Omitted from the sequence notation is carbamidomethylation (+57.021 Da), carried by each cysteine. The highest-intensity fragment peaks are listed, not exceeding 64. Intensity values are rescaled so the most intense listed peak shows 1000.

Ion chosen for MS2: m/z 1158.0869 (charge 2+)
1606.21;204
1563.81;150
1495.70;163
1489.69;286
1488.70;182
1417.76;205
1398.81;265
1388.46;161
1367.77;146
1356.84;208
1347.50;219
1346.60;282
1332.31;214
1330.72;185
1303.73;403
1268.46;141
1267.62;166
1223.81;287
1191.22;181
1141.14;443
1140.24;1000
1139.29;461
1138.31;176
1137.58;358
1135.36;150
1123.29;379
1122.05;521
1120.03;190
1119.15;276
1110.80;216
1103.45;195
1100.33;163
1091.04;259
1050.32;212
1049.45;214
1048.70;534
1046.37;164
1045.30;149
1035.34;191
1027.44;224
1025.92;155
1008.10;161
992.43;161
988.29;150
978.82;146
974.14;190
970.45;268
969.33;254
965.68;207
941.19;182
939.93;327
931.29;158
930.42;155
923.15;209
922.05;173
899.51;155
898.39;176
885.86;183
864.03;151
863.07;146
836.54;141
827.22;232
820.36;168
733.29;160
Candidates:
1) LADANEGGVAAGLGALDSPYLLDL (confidence 90%)
Precursor mass error: -4.3 ppm; Share of listed intensity explained: 22%; Bonds covered: 7 of 23; Precursor neutral mass: 2314.159 Da
Annotated peaks:
| m/z | ion |
|---|---|
| 1048.70 | y9 |
| 1139.29 | b13 |
| 1346.60 | y13 |
| 969.33 | b11 |
| 827.22 | b9 |
| 1347.50 | y13 M+1 |
| 1417.76 | y14 |
| 1488.70 | y15 |
| 898.39 | b10 |
| 820.36 | y7 |
| 1267.62 | b15 |
| 1495.70 | b17 |
| 733.29 | y6 |
| 1268.46 | b15 M+1 |

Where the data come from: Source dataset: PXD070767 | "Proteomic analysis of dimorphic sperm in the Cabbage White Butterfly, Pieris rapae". This one is from Pieris rapae rapae. Conditions of this sample: health: wild-caught adult male. Enzymatic digestion was performed using trypsin. Acquisition details: instrument Orbitrap Fusion Lumos, fragmentation CID. Fragment masses are of low resolution, good to about 0.5 m/z.